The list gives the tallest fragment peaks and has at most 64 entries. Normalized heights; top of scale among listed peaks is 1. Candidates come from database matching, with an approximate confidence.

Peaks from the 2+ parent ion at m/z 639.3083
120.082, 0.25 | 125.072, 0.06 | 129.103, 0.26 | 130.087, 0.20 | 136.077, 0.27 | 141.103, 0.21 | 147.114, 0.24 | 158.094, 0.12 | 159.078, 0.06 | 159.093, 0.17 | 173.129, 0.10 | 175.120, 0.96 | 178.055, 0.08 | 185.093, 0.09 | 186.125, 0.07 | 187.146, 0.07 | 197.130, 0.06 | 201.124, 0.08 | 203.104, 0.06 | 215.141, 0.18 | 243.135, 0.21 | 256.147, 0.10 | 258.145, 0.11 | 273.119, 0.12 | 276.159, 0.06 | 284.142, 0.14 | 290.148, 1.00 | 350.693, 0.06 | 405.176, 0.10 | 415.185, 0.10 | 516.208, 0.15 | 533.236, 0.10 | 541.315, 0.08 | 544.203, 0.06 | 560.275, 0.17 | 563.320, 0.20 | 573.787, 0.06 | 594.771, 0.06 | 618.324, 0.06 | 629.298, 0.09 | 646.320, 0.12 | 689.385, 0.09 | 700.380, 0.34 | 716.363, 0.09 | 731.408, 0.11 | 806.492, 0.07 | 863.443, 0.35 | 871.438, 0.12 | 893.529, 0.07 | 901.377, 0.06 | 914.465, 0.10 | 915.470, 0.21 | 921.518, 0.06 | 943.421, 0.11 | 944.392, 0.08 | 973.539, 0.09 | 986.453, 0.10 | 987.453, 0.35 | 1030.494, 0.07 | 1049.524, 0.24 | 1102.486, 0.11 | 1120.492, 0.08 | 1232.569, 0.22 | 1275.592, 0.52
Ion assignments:
- 175.120: y1
- 863.443: y7
- 700.380: y6
- 136.077: imm(Y)
- 1049.524: y8
- 563.320: y5
- 159.093: imm(W)
- 158.094: y1-NH3
- 415.185: b3
- 350.693: y6++
- 573.787: y9++
Putative peptide: MPWYHSSLTR (99%)
Molecular formula: C58H84N16O15S
Precursor mass error: -0.2 ppm
Matched intensity: 27%
Backbone bonds with an ion: 6 of 9
Protein: Tyrosine-protein kinase ZAP-70 (ZAP70, P43403)
Residues: 161-170
Protein's organism: Homo sapiens
Neutral mass: 1276.602 Da
Residues whose order the peaks leave open: S6-T9

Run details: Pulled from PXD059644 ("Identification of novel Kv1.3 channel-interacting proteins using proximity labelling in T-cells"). Species sampled: Homo sapiens. Sample conditions: strain: Jurkat clone E6-1; material: cells; medium: RPMI-1640 with 10% FBS. Peptides were generated by digestion with trypsin. Data were collected on Q Exactive. Note that fragments of known charge are reported as if singly charged.